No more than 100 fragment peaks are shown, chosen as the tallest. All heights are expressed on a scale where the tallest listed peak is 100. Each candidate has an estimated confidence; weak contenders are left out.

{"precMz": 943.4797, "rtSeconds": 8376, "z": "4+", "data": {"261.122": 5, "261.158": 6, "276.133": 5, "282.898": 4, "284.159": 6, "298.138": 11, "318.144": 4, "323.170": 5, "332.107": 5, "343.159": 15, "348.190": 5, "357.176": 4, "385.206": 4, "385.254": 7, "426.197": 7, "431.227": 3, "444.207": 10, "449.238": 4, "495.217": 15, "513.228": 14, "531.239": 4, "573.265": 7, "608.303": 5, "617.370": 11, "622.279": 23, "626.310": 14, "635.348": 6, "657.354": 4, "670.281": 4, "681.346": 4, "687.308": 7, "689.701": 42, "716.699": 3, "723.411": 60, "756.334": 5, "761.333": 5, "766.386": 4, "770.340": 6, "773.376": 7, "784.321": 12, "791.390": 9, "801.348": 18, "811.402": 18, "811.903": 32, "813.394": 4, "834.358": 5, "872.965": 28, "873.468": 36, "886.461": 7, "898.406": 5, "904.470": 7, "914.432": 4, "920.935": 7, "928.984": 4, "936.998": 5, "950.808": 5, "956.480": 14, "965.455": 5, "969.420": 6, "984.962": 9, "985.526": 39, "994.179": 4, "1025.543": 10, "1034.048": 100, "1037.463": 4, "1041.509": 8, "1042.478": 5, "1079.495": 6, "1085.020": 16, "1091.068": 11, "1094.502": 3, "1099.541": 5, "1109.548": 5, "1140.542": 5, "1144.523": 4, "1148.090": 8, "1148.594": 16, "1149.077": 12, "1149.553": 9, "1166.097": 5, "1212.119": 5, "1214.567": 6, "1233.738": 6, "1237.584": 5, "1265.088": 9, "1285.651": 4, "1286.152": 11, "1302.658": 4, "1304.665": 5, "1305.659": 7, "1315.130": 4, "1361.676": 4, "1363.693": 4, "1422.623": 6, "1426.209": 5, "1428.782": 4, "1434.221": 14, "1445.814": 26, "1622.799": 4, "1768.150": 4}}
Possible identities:
#1 DVQTSIFLPAEFQNNPPQPSDPDITIVHREPIR (0.99)
Modified residues: none
Formula: C168H260N46O53
Calculated monoisotopic mass: 3769.9064 Da
Error: -4.4 ppm
Intensity explained: 62%
Backbone bonds with an ion: 16 of 32
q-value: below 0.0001
From protein: Heme-binding protein soul4 (soul4, A0A671TFH8)
Location: 153-185
Species: Sparus aurata
Precursor neutral mass: 3769.890 Da
Order not shown by the fragments: D1-Q3, I6-F7, P9-E11, P19-D21, P22-D23, I24-E30, P31-R33
Ion assignments:
261.16: int. IF
276.13: int. FQ
298.14: int. PAE
323.17: int. PPQ
343.16: b3
348.19: int. SIF
385.25: y3
426.20: b4-H2O
444.21: b4
449.24: int. TSIF
513.23: b5-H2O
531.24: b5
573.27: int. PAEFQ
617.37: y10++
622.28: int. PPQPSD
626.31: b6-H2O
657.35: y17+++
687.31: int. PAEFQN
689.70: y18+++
723.41: y12++
773.38: b7-H2O
791.39: b7
872.97: y15++
873.47: y15++ M+1
886.46: b8-H2O
904.47: b8
937.00: y16++
956.48: y25+++
985.53: y17++
994.18: y26+++
1025.54: y18-NH3++
1034.05: y18++
1091.07: y19++
1148.09: y20++
1148.59: y20++ M+1
1212.12: y21++
1233.74: y10
1285.65: y22++
1286.15: y22++ M+1
1428.78: y12-NH3
1434.22: y25++
1445.81: y12

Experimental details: Biological source: Sparus aurata. Conditions of this sample: material: skin mucus; treatment: hypoxia. The protease here was trypsin. The peptides were measured on Q Exactive.